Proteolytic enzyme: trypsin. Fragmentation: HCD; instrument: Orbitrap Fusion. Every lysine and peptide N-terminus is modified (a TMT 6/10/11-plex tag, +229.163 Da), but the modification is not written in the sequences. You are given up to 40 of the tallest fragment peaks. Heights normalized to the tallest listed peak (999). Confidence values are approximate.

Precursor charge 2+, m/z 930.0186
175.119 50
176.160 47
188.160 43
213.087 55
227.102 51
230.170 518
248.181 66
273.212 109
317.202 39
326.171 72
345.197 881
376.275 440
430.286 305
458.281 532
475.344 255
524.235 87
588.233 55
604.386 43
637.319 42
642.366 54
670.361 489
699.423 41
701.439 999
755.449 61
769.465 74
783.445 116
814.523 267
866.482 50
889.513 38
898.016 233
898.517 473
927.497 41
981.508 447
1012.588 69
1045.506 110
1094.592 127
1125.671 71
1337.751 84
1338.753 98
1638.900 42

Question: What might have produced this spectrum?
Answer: DLPDLM[Oxidation]DIPEVK
How sure: high

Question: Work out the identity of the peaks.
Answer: {"y1 +K": 376.28, "y2 +V": 475.34, "y3 +E": 604.39, "y4 +P": 701.44, "y5 +I": 814.52, "b1 +D": 345.20, "b2 +L": 458.28, "b4 +PD": 670.36, "b5 +L": 783.45, "b7 +M[Oxidation]D": 1045.51, "y7-CH4SO": 1012.59, "y8-CH4SO": 1125.67, "y10-CH4SO": 1337.75, "b6-CH4SO": 866.48, "b7-CH4SO": 981.51, "b8-CH4SO": 1094.59, "a1": 317.20, "a2": 430.29, "a4": 642.37, "a5": 755.45, "prec-CH4SO²⁺": 898.02, "internal PD": 213.09, "internal PE": 227.10, "internal LPD": 326.17, "internal PDLM[Oxidation]D": 588.23, "cleaved tag": 230.17, "prec-CH4SO²⁺ M+1": 898.52, "y10-CH4SO M+1": 1338.75}